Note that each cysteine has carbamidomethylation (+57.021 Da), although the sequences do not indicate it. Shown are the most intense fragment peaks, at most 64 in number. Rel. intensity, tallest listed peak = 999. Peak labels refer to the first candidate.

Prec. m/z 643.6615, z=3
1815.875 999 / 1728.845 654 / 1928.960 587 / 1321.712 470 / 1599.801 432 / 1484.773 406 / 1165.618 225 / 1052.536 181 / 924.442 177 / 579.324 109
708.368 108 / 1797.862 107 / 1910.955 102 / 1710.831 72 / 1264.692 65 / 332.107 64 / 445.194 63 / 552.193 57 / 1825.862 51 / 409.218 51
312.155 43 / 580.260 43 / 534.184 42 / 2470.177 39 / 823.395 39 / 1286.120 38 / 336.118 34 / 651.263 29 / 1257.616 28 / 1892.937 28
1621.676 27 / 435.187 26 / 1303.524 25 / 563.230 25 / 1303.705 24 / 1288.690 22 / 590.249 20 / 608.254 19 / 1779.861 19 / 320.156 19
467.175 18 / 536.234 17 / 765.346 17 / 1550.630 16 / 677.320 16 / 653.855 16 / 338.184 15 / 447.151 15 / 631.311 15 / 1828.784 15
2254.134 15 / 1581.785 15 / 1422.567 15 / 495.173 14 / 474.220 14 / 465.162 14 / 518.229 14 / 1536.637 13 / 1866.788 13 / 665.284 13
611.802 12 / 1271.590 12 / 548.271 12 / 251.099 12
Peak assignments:
y2 +YR	338.184
y3 +A	409.218
y5 +GI	579.324
y6 +E	708.368
y7 +D	823.395
y8 +T	924.442
y9 +K	1052.536
y10 +L	1165.618
y11 +V	1264.692
y12 +G	1321.712
y13 +Y	1484.773
y14 +D	1599.801
y15 +E	1728.845
y16 +S	1815.875
b4	445.194
b5 +Y	608.254
b6 +G	665.284
y12-H2O	1303.705
y14-H2O	1581.785
y15-H2O	1710.831
y16-H2O	1797.862
b3-H2O	312.155
b5-H2O	590.249
a5	580.260
precursor	1928.960
internal-SED	332.107
internal-DYG	336.118
internal-DYGV	435.187
internal-EDYG	465.162
internal-KTDE	474.220
internal-SEDY	495.173
Best hit: LSEDYGVLKTDEGIAYR
Match probability: 99%
Modified residues: none
Chemical formula: C85H133N21O30
Backbone bonds with an ion: 14 of 16
Source protein: Peroxiredoxin-2 (PRDX2, P32119)
Location: 111-127
Species: Homo sapiens
Measured neutral mass: 1927.963 Da

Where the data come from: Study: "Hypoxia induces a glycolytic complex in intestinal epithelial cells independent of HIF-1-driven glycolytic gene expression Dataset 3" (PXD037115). The analysed material came from Homo sapiens. Sample details: strain: Caco-2; material: cells. Digest: trypsin. Data were collected on Q Exactive. Fragment m/z values are singly charged equivalents where a charge could be assigned, and as recorded otherwise.